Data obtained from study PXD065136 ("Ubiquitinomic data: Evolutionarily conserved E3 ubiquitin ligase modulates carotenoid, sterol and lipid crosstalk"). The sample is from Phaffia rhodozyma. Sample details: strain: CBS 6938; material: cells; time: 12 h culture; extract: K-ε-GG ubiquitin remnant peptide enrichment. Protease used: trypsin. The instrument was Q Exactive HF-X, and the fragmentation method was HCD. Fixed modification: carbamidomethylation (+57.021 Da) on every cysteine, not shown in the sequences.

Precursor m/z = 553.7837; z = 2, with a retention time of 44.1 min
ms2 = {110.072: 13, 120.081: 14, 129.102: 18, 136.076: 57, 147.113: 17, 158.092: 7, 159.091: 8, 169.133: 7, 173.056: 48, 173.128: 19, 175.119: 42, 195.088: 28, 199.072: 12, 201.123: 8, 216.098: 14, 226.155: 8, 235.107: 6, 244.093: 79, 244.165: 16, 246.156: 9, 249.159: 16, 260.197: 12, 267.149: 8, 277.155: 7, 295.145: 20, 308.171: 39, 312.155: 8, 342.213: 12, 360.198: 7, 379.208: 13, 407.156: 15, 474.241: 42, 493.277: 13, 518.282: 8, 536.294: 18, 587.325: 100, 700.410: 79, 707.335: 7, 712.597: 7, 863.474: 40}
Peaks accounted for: y5 (587.325); b3 (244.093); y6 (700.410); Y immonium (136.076); b2 (173.056); y1 (175.119); y4 (474.241); y7 (863.474); int. YL-CO (249.159); b4 (407.156); a3 (216.098); y2 (246.156); int. YL (277.155); y3 (360.198); y1-NH3 (158.092); int. AY (235.107)
Possible identities: {"DGAYLINNAR": "99%"}
Modified residues: none; Monoisotopic mass: 1105.5516 Da; Error: +1.1 ppm; Intensity explained: 63%; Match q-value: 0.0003; Protein match: phosphoglycerate dehydrogenase (A0A0F7SJS4); Location: 319-328; Taxon: Phaffia rhodozyma